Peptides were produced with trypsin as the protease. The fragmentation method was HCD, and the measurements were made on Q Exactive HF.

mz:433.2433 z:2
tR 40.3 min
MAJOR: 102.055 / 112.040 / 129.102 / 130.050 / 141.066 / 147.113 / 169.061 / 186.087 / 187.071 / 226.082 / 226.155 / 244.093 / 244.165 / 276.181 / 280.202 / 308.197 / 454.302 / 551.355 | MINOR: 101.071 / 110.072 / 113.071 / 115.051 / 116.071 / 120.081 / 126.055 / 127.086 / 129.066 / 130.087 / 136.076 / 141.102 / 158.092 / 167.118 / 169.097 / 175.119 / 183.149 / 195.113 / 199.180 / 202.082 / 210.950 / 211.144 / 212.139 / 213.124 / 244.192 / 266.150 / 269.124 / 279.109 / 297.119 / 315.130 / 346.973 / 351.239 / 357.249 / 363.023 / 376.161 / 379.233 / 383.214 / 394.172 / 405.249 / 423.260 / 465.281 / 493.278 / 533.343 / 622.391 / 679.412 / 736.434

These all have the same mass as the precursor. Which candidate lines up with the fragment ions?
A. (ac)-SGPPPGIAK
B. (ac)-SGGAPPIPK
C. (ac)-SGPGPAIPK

The answer is (ac)-SGGAPPIPK, option B. The counts of b and y ions that match are 5 for A, 13 for B and 7 for C.

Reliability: 99%
Fragment assignments: int GA-CO 101.071; a1 102.055; int GG 115.051; int GA 129.066; y1-H2O 129.102; b1 130.050; y1-NH3 130.087; int AP-CO 141.102; y1 147.113; int PP-CO 167.118; b2-H2O 169.061; int AP 169.097; int PI-CO 183.149; int GGA 186.087; b2 187.071; int PP 195.113; int PI 211.144; b3-H2O 226.082; y2-H2O 226.155; b3 244.093; y2 244.165; int APP 266.150; y5 2+ 276.181; b4-H2O 297.119; int PPI 308.197; b4 315.130; y3 357.249; int APPI 379.233; b5-H2O 394.172; int PPIP 405.249; y4 454.302; y5 551.355; y6 622.391; y7 679.412; y8 736.434